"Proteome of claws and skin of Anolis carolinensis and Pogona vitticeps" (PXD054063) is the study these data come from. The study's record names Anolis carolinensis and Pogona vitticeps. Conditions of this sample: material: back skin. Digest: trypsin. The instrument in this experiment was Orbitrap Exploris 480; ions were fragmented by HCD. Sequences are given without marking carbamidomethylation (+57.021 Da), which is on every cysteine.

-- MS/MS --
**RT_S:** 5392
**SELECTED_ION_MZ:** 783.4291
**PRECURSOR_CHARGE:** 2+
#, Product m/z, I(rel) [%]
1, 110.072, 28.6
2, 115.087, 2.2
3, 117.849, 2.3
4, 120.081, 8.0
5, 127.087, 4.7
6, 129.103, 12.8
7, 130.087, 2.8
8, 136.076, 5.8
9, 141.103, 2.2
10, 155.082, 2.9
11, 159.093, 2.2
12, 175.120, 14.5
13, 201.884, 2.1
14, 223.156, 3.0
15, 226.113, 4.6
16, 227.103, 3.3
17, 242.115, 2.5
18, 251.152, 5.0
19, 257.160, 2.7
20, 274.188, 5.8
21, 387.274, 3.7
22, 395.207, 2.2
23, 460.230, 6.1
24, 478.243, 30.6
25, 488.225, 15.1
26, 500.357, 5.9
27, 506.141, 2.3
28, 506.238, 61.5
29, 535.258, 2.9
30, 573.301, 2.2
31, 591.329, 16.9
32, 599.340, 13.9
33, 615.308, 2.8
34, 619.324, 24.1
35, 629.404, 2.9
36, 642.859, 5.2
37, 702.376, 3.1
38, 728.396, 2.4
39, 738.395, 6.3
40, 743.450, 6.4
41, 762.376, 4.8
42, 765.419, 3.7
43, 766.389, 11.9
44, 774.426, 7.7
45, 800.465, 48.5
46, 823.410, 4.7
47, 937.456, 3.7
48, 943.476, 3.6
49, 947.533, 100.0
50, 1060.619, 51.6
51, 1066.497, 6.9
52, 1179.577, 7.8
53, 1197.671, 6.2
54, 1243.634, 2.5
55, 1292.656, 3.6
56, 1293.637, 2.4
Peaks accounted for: 175.120 (y1), 274.188 (y2), 387.274 (y3), 500.357 (y4), 629.404 (y5), 743.450 (y6), 800.465 (y7), 947.533 (y8), 1060.619 (y9), 1197.671 (y10), 599.340 (y10++), 642.859 (y11++), 506.238 (b5), 619.324 (b6), 766.389 (b7), 823.410 (b8), 937.456 (b9), 1066.497 (b10), 1179.577 (b11), 1292.656 (b12), 257.160 (y2-NH3), 488.225 (b5-H2O), 460.230 (b9-H2O++), 478.243 (a5), 591.329 (a6), 738.395 (a7), 774.426 (prec-H2O++), 223.156 (internal HL-CO), 251.152 (internal HL), 395.207 (internal IGSH), 110.072 (imm. H), 120.081 (imm. F)
Possible sequences:
- [Gln->pyro-Glu]-QIGSHLFGNELIVR | almost certain, 99%
Monoisotopic mass: 1564.8362 Da | Mass error: +4.8 ppm | Backbone bonds with an ion: 11 of 13 | Source protein: Alpha-fetoprotein-like (LOC110089918, A0A6J0V7Y0) | Taxon: Pogona vitticeps | Observed mass: 1564.844 Da | Order taken from the database: Q1-G3